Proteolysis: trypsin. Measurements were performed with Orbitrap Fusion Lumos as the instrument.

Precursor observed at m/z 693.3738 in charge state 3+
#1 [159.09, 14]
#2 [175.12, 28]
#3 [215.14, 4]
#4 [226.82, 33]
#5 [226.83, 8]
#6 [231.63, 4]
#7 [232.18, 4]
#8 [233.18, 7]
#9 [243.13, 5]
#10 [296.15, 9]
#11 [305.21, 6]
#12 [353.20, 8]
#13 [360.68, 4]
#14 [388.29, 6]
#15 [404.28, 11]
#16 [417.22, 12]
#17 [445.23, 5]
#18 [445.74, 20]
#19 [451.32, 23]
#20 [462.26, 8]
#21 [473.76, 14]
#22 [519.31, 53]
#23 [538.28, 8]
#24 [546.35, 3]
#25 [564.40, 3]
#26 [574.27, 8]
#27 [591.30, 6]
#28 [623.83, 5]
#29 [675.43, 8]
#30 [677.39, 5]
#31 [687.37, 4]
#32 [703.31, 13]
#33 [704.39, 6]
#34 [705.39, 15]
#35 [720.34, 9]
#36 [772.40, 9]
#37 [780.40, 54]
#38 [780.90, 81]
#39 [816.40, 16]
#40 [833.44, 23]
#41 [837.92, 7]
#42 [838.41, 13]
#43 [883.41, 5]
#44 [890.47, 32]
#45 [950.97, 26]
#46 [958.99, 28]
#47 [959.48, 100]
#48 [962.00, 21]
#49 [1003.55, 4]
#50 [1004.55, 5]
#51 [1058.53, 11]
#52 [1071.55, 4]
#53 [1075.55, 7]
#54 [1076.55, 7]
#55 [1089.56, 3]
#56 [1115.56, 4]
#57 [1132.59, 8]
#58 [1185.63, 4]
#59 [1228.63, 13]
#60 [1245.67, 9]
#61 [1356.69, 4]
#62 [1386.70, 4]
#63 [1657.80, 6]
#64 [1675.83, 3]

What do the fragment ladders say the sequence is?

Precursor (3+) at m/z 693.3738: neutral mass 2077.100 Da.

y ladder, read from the C-terminal end, beginning with water plus a proton (19.018):
y1 175.12: +156.10 = R
y3 462.26: +287.14 = a gap, perhaps M + R, or T + W
y4 591.30: +129.04 = E
y5 720.34: +129.04 = E
y(n) 1075.55: +355.21 = unidentified residues
Remainder from the last y ion to MH+: 1002.56 = unidentified residues

The b series is read from the N-terminus and starts from a proton (1.007):
b1 404.28: +403.27 = V with the terminal +304.21
b2 519.31: +115.03 = D
b3 705.39: +186.08 = W
b4 833.44: +128.05 = Q
b5 890.47: +57.03 = G
b6 1003.55: +113.08 = L/I
b7 1132.59: +129.04 = E

b 1132.59 plus y 720.34 differs from the neutral mass plus two protons by 226.18 = a gap consistent with L/I + L/I

Sequence with mass gaps: [TMTpro]-VDWQGLE[226.18]EE[287.14]R. I and L are not distinguished.

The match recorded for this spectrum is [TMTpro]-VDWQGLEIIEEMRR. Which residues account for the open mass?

The gap of 226.18 is II, calculated 226.168.
The gap of 287.14 is MR, calculated 287.142.
Total: 2077.095 Da calculated, 2077.100 Da from the precursor.

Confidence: very strong, 99%
Annotation: 780.90 y12^2 13C; 780.40 y12^2; 519.31 b2; 890.47 b5; 175.12 y1; 833.44 b4; 816.40 y6-NH3; 705.39 b3; 159.09 Imm-W; 473.76 y7^2; 703.31 y5-NH3; 1058.53 y8-NH3; 404.28 b1; 720.34 y5; 296.15 y4^2; 538.28 y8^2; 1132.59 b7; 462.26 y3; 574.27 y4-NH3; 1076.55 y8 13C; 1075.55 y8; 837.92 y13^2; 591.30 y4; 1657.80 y13-NH3; 305.21 cleaved tag; 677.39 a3; 1004.55 b6 13C; 243.13 int. LE; 445.23 y3-NH3; 360.68 y5^2; 687.37 y11^2; 1003.55 b6; 231.63 y3^2; 1356.69 y11-NH3; 215.14 int. LE-CO; 1115.56 b7-NH3